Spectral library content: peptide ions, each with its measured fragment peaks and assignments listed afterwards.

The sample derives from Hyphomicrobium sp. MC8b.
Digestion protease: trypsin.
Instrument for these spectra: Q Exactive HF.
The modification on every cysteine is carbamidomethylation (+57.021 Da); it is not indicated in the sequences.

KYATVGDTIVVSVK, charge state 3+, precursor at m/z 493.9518
120.081 / 19
129.102 / 90 y1-H2O
130.086 / 30 y1-NH3
136.075 / 67 imm Y
143.117 / 6
147.113 / 61 y1
159.112 / 23
160.078 / 6
167.118 / 6
169.133 / 8
171.075 / 6
171.149 / 30 int VV-CO
173.093 / 5 int AT
173.128 / 9 int TV-CO
175.119 / 30
185.127 / 6
185.164 / 9 int IV-CO
187.143 / 29 int TI-CO
189.087 / 8 int DT-CO
199.143 / 27 int VV
201.123 / 7 int TV
212.786 / 22
213.160 / 9 int IV
215.139 / 10 int TI
217.081 / 21 int DT
223.622 / 6 b4-H2O^2
232.136 / 5
235.143 / 8
246.181 / 34 y2
268.166 / 37 int VVS-H2O
272.124 / 6 int VGD
274.103 / 5 int GDT
274.154 / 5 b2-H2O
286.175 / 8 int VVS
318.144 / 8
332.210 / 7
333.213 / 64 y3
341.178 / 5
345.191 / 10 b3-H2O
363.201 / 6 b3
367.232 / 6
416.296 / 5
417.214 / 6
432.280 / 54 y4
446.237 / 28 b4-H2O
464.248 / 23 b4
531.350 / 100 y5
535.321 / 6 a5
545.307 / 7 b5-H2O
563.316 / 6 b5
644.441 / 12 y6
723.392 / 15
735.363 / 24 b7
818.402 / 7 b8-H2O
836.413 / 9 b8
Certainty: very strong

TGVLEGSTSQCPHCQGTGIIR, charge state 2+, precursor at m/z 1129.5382
159.076 / 8 b2
175.118 / 20 y1
213.124 / 6
228.127 / 5
243.135 / 4 int LE
258.144 / 40 b3
288.204 / 7 y2
371.226 / 6 b4
458.310 / 6 y4
616.378 / 21 y6
744.439 / 17 y7
879.901 / 5 y16^2
904.466 / 33 y8
944.432 / 5 y17^2
1001.466 / 7
1041.513 / 8 y9
1121.545 / 14 y10-NH3
1138.576 / 100 y10
1298.610 / 37 y11
1409.604 / 6
1426.677 / 8 y12
1427.675 / 9 y12+i
1513.699 / 29 y13
1614.733 / 19 y14
1701.788 / 13 y15
1758.798 / 31 y16
1888.839 / 16
Certainty: very strong

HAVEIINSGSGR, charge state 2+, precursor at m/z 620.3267
110.071 / 100 imm H
129.102 / 40
158.617 / 6
164.082 / 6
175.118 / 5 y1
181.108 / 44 a2
209.103 / 58 b2
256.940 / 5
290.160 / 30 b3-H2O
305.135 / 6
319.167 / 6 y3
437.212 / 7 b4
690.354 / 18 y7
803.436 / 7 y8
867.362 / 10
932.470 / 22 y9
1031.540 / 36 y10
1102.580 / 20 y11
Certainty: very strong